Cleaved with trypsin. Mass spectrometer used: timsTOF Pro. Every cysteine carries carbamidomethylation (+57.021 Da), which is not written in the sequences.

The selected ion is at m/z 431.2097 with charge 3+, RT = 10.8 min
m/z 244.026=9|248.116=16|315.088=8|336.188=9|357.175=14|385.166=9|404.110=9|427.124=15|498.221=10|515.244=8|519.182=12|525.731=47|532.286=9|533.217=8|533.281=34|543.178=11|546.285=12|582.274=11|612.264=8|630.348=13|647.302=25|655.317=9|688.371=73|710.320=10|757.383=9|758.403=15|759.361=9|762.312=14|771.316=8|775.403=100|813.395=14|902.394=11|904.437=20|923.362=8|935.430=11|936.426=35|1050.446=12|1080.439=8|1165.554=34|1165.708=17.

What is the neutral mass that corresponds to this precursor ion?
Multiplying (m/z − 1.00728) by 3 gives a neutral mass of 1290.607 Da.

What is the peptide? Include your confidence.
GALDCSGVNDRK
Match confidence: almost certain, 99%

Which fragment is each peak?
775.40 -> y7, 688.37 -> y6, 525.73 -> y9^2, 357.18 -> b4, 1050.45 -> y9, 935.43 -> y8, 582.27 -> y10^2, 757.38 -> y7-H2O, 532.29 -> y4

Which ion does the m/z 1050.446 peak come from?
m/z 1050.446, ion y9, the last 9 residues (DCSGVNDRK), charge 1+.

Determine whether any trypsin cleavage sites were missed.
Number missed: 1, directly after R11.